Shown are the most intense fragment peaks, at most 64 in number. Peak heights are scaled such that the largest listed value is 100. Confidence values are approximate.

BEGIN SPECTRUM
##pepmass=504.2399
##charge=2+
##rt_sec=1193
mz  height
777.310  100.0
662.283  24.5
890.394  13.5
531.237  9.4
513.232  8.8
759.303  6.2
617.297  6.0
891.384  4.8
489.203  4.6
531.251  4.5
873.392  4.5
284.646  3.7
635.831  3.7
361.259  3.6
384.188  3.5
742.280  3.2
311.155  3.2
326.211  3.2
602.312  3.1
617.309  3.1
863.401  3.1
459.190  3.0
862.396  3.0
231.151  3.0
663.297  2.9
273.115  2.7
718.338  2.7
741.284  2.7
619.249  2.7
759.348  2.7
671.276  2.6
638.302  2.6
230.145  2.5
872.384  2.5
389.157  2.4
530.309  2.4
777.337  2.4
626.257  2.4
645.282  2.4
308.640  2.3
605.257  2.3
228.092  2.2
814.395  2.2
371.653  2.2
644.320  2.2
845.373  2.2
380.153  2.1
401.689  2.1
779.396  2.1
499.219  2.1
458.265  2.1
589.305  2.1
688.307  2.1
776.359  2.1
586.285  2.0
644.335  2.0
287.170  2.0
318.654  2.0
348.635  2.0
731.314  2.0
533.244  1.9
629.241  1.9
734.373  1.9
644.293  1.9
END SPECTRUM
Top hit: DGTKEMDIV
ID confidence: 0.99
Elemental formula: C41H70N10O17S
Theoretical neutral mass: 1006.4641 Da
Precursor mass error: +1.1 ppm
Share of listed intensity explained: 59%
From protein: Serine protease inhibitor A3K (Serpina3k, P07759)
Residues: 24-32
Taxon: Mus musculus
Measured neutral mass: 1006.465 Da
Annotation: 734.373: y6 | 531.237: b5 | 662.283: b6 +M | 777.310: b7 +D | 389.157: b7 2+ | 890.394: b8 +I | 384.188: b4-H2O | 513.232: b5-H2O | 759.303: b7-H2O | 380.153: b7-H2O 2+ | 872.384: b8-H2O | 862.396: a8 | 287.170: internal GTK | 489.203: internal EMDI | 863.401: a8 isotope

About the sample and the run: This sample is of Mus musculus origin. Recorded for this sample: material: plasma; extract: endogenous peptide extract. Digestion: none; peptides measured without protease treatment. The data come from timsTOF HT.